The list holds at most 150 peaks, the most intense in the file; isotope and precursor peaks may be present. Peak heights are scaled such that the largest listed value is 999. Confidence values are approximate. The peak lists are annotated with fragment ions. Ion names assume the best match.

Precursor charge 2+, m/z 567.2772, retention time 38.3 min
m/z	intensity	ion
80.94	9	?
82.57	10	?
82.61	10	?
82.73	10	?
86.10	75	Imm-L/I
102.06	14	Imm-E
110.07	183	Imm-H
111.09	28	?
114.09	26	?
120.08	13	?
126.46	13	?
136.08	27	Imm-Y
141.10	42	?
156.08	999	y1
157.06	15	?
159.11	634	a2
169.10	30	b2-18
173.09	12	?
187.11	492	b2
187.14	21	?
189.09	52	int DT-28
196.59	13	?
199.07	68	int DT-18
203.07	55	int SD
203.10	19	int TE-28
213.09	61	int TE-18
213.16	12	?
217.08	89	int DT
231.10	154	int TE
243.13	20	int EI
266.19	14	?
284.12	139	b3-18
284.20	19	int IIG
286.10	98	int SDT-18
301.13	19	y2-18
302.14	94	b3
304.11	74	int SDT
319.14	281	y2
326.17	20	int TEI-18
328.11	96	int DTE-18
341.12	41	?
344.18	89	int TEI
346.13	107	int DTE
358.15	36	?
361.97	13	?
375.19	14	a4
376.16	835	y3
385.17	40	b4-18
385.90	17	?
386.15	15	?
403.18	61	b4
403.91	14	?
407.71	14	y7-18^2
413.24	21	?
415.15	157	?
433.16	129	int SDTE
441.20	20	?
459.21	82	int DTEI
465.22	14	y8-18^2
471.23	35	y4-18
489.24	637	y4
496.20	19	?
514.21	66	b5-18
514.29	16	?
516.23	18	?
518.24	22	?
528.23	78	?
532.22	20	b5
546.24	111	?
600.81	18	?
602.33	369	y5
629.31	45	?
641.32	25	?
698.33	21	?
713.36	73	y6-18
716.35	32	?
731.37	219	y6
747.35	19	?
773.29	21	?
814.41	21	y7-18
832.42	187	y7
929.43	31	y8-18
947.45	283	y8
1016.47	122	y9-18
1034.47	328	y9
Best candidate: VSDTEIIGYH (confident)
Elemental formula: C50H76N12O18
Calculated mass: 1132.5401 Da
Mass error: -0.2 ppm
Backbone bonds with an ion: 9 of 9
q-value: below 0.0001
Peptide ends: one end was not made by the enzyme

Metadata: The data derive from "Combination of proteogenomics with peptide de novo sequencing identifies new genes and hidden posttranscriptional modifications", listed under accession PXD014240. The biological source of the sample is Sordaria macrospora. Conditions of this sample: strain: R19027 (wild type); genotype: wild type; genome: PRJNA391581; material: mycelium; time: 7 days; medium: BMM liquid medium; method: trypsin digestion, pH 8. Digestion protease: trypsin.